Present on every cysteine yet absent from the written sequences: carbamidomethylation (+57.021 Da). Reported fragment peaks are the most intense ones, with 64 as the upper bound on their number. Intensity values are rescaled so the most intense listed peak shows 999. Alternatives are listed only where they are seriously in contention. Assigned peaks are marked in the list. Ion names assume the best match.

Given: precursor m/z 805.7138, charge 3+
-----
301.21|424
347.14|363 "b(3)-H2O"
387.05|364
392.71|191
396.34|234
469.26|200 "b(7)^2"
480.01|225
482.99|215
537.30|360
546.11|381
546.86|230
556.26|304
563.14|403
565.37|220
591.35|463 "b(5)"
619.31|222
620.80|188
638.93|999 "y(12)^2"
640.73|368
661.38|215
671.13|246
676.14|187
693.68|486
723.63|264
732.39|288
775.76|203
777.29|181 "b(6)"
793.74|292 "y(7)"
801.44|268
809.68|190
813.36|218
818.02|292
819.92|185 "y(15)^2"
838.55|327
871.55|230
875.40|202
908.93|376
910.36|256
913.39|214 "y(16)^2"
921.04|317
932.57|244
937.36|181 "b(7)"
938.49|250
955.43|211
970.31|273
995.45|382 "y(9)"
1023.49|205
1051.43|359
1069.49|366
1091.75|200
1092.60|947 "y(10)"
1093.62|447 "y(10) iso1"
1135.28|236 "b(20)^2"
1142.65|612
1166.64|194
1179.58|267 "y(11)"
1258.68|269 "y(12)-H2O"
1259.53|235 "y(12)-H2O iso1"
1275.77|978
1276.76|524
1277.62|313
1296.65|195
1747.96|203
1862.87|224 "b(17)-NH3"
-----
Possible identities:
1) CGFLLWCMAPSPSN(deam)GAELLYK | 0.70
Observed mass: 2414.120 Da

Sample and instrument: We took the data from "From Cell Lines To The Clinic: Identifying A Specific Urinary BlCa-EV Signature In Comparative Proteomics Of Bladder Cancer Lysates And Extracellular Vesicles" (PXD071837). The sample is from Homo sapiens. The digestion used trypsin. Setup: Orbitrap Eclipse, HCD. Expect fragment mass errors of up to 0.5 m/z.